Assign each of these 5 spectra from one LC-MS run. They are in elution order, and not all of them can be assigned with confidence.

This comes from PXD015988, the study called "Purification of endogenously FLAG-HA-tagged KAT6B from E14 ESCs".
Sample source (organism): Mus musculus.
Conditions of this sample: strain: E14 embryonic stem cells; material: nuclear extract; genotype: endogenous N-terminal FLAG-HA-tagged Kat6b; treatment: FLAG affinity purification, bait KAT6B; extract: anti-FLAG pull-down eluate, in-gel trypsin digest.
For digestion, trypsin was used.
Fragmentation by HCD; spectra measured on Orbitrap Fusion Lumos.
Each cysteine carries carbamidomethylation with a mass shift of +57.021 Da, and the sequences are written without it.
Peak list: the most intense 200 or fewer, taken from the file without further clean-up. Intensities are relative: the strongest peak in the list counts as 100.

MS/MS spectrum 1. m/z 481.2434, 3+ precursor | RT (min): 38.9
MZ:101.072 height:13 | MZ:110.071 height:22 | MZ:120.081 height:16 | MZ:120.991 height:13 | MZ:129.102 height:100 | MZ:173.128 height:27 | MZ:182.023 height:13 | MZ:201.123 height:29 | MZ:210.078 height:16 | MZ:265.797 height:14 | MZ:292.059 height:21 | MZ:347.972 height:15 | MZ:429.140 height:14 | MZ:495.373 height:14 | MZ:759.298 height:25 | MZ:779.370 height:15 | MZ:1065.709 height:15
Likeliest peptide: none found

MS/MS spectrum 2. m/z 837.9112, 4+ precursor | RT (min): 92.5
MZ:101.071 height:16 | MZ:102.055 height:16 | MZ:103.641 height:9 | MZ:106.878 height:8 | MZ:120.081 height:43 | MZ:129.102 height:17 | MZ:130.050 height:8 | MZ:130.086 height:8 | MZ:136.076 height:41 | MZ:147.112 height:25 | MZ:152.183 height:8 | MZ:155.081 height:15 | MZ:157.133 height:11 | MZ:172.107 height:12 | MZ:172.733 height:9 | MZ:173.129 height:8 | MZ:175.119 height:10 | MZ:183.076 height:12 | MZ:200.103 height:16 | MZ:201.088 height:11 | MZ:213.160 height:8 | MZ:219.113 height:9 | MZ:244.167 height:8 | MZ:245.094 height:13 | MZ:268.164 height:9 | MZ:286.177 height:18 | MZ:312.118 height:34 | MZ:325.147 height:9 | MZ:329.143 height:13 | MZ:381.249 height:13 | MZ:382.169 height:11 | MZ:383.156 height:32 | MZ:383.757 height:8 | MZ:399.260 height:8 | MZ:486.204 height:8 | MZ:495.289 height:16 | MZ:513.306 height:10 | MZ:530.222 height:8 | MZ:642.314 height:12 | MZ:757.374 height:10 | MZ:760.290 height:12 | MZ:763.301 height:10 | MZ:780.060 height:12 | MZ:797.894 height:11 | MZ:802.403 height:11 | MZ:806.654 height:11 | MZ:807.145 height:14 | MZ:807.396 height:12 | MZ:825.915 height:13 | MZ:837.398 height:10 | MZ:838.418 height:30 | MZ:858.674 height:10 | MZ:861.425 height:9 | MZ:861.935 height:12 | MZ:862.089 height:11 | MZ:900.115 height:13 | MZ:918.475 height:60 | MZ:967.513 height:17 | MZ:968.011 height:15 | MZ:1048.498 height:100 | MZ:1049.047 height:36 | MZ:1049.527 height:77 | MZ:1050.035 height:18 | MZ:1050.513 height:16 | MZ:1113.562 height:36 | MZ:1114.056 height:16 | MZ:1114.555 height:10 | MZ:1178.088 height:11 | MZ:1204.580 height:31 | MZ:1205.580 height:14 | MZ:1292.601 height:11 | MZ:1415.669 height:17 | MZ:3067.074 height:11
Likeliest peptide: unassigned

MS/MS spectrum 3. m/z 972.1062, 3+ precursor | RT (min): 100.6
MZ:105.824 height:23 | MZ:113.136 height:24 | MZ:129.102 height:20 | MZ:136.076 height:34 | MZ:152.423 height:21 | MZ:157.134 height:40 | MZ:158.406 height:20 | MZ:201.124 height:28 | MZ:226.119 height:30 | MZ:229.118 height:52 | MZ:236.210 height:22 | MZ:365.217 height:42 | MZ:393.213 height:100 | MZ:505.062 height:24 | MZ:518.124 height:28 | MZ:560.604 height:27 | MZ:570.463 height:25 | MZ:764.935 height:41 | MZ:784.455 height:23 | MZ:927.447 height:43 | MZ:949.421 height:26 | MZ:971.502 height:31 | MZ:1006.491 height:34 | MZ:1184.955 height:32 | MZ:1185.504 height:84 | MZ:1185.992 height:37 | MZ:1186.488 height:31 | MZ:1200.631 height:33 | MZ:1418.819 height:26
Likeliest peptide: unidentified

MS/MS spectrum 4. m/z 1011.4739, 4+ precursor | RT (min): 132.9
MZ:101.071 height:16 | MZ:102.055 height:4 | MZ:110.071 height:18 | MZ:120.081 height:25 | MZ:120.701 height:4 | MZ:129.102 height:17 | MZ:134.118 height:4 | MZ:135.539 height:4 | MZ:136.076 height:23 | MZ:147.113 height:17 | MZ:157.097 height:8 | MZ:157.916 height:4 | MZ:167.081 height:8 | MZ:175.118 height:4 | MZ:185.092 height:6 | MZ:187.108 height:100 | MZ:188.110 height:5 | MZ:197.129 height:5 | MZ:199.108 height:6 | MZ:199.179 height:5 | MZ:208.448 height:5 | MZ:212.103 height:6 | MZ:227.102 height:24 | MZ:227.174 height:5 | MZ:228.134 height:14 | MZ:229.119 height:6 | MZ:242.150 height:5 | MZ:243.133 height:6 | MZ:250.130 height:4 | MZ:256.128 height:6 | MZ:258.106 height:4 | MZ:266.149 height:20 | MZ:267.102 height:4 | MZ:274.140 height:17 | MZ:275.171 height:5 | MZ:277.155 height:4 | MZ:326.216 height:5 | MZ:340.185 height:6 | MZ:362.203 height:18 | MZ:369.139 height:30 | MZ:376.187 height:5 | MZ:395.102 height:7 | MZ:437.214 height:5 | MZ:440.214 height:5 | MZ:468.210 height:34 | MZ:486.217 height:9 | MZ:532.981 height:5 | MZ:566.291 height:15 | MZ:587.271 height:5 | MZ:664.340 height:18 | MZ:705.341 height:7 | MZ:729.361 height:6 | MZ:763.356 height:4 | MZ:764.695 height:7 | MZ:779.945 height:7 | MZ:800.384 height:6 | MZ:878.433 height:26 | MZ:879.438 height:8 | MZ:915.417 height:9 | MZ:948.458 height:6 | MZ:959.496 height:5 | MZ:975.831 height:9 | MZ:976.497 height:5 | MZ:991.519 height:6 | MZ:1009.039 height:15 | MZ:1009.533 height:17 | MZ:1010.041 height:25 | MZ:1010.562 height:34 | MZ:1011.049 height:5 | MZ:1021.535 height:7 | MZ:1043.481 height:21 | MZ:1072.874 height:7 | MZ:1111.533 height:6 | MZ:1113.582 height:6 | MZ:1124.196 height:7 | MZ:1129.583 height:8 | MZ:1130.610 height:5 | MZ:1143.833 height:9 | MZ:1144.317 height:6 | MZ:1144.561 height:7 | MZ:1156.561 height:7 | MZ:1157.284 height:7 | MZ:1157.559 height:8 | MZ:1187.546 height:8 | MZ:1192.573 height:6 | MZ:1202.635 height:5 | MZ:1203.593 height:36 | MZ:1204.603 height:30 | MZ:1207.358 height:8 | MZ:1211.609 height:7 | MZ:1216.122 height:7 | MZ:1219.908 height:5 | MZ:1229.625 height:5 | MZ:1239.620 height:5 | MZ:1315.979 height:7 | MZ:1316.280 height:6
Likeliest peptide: DSPSVPEPEGSQSNDELVKQEMLVQYLQDAYGFSQK
Assignment confidence: 90%
Mods: none | Formula: C175H268N44O64S | Explained intensity: 26% | Source protein: Condensin complex subunit 1 (Ncapd2, Q8K2Z4)
Fragment annotation: 147.113 is y(1); 275.171 is y(2); 362.203 is y(3); 566.291 is y(5); 729.361 is y(6); 800.384 is y(7); 915.417 is y(8); 1043.481 is y(9); 1156.561 is y(10); 486.217 is b(5); 129.102 is y(1)-H2O; 369.139 is b(4)-H2O; 468.210 is b(5)-H2O; 101.071 is imm Q; 102.055 is imm E; 120.081 is imm F; 136.076 is imm Y; 1157.559 is y(10) M+1

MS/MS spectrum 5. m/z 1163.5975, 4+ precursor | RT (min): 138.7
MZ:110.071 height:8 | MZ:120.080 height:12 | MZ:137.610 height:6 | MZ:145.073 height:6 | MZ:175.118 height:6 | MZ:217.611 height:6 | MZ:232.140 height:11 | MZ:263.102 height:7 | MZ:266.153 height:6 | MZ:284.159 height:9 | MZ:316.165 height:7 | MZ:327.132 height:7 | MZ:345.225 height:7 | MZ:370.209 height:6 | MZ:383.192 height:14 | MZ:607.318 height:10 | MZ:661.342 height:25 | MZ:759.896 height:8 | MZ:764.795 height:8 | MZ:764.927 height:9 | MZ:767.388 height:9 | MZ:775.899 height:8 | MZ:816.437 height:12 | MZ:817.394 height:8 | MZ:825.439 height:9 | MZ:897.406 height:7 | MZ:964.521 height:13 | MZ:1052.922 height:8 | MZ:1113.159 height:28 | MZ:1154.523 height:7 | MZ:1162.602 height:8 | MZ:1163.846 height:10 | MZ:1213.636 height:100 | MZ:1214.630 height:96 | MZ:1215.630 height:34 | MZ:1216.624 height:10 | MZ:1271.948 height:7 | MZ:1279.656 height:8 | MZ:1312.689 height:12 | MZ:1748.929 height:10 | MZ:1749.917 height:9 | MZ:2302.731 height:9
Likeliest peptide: unassigned